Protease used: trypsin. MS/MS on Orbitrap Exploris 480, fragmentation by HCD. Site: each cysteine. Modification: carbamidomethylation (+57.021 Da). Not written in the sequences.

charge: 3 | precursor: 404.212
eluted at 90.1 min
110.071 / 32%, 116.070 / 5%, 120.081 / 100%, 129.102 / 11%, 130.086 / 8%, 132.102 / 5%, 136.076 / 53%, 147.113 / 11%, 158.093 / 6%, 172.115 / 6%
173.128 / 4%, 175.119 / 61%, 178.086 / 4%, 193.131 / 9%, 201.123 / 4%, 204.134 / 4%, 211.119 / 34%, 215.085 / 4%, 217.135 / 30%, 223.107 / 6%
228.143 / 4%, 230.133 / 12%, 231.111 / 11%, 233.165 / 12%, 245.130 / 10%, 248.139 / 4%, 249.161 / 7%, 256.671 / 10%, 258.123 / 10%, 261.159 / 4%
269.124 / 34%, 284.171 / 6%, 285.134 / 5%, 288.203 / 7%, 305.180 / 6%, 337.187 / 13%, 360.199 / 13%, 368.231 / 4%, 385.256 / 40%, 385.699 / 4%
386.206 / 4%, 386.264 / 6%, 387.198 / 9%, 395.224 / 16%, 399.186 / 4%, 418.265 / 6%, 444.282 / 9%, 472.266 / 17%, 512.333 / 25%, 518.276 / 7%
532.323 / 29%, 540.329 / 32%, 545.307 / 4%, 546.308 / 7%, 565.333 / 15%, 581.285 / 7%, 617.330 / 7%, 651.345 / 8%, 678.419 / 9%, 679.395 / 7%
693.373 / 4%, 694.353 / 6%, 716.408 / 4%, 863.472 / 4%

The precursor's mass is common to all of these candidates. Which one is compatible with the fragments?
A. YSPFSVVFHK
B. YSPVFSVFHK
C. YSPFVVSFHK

C. Matched b and y ion counts: 4 for A, 4 for B and 7 for C.

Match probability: 0.98
Peak assignments: y1+ at 147.113, y2+ at 284.171, y4+ at 518.276, y5+ at 617.330, y6+ at 716.408, y7+ at 863.472, b6+ at 693.373, y1-H2O+ at 129.102, y1-NH3+ at 130.086, a2+ at 223.107, immonium H at 110.071, immonium F at 120.081, immonium Y at 136.076